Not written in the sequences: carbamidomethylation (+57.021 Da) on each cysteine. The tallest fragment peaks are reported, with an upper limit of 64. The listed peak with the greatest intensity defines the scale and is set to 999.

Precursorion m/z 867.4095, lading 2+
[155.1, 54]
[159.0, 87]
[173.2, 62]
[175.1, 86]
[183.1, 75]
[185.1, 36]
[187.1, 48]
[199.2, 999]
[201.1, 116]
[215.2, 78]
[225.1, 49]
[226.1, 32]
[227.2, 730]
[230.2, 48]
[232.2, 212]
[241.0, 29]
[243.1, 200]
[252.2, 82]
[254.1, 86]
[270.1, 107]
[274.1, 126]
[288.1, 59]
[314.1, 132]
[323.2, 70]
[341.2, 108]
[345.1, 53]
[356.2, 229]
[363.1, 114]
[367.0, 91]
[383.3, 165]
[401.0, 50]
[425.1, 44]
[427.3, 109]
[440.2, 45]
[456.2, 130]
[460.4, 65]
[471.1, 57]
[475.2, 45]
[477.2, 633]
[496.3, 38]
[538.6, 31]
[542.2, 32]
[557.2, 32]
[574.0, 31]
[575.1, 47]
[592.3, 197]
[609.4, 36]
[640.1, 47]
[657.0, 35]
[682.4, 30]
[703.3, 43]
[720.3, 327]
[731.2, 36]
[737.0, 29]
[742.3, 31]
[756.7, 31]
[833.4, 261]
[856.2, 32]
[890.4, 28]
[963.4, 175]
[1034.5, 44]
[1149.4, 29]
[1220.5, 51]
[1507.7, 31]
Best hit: LLEASADANIQDNM(ox)GR [very high]
Mods: oxidation on M14; Chemical formula: C69H116N22O28S; Calculated monoisotopic mass: 1732.8050 Da; Error: -0.3 ppm; Share of listed intensity explained: 39%; Measured neutral mass: 1732.804 Da
Peak annotations: 175.1 y1 | 199.2 a2 | 227.2 b2 | 232.2 y2 | 356.2 b3 | 427.3 b4 | 475.2 y4-H2O | 496.3 b5-H2O | 682.4 b7-H2O | 963.4 y8 | 1034.5 y9 | 1149.4 y10 | 1220.5 y11 | 1507.7 y14

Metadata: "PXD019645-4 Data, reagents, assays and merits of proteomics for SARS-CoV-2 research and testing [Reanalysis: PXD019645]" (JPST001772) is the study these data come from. Cell lysates digested, fractionated, analysed by LC-MS/MS on an Orbitrap Fusion Lumos. Digest: trypsin. Analysis was carried out on Orbitrap Fusion Lumos. The fragment scans are low resolution (about ±0.5 m/z).